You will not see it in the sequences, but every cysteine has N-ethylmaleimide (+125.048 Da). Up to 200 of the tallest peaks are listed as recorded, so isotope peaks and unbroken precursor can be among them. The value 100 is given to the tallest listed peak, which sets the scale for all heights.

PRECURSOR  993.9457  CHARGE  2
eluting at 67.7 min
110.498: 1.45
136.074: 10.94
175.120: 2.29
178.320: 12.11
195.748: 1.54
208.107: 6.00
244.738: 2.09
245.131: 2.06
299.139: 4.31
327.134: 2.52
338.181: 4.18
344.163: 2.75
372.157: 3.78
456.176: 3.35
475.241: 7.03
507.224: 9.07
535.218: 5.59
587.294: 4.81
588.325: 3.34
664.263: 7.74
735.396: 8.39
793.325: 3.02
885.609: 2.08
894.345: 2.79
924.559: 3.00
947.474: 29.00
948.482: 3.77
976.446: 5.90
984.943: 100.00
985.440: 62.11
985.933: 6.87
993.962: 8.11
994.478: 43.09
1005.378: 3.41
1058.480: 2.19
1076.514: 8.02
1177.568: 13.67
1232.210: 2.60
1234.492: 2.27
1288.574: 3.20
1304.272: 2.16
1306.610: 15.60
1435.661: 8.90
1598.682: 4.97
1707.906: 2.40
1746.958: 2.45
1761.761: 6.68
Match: QPYYEETEPDFLHYR (99%)
Modifications: none; Theoretical neutral mass: 1985.8796 Da; Explained intensity: 73%; Cleavages seen: 11 of 14; Observed mass: 1985.877 Da; Cleavage: one end was not made by the enzyme; Order not shown by the fragments: Q1-P2, P9-D10
What each peak is:
| m/z | ion |
|---|---|
| 175.120 | y_1 |
| 338.181 | y_2 |
| 475.241 | y_3 |
| 588.325 | y_4 |
| 735.396 | y_5 |
| 947.474 | y_7 |
| 1076.514 | y_8 |
| 1177.568 | y_9 |
| 1306.610 | y_10 |
| 1435.661 | y_11 |
| 1761.761 | y_13 |
| 1288.574 | y_10-H2O |
| 208.107 | b_2-H2O |
| 372.157 | b_3-NH3 |
| 535.218 | b_4-NH3 |
| 664.263 | b_5-NH3 |
| 894.345 | b_7-NH3 |
| 1234.492 | b_10-H2O |
| 984.943 | parent-H2O^2+ |
| 299.139 | YY-CO internal |
| 327.134 | YY internal |
| 456.176 | YYE internal |
| 136.074 | Y immonium |
| 948.482 | y_7 M+1 |
| 985.440 | parent-H2O^2+ M+1 |
| 985.933 | parent-H2O^2+ M+2 |

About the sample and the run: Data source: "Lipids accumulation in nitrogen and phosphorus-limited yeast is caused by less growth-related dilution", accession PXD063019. The study's record names Yarrowia lipolytica and Rhodotorula toruloides. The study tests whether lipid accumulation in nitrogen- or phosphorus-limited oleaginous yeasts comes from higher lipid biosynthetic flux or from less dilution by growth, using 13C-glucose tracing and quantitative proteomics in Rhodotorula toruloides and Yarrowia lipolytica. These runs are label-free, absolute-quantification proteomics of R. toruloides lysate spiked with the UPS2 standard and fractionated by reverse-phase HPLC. Sample conditions: strain: IFO0880; material: cells; method: label-free data-dependent acquisition, Orbitrap Fusion Lumos. Digested with trypsin. These are HCD spectra.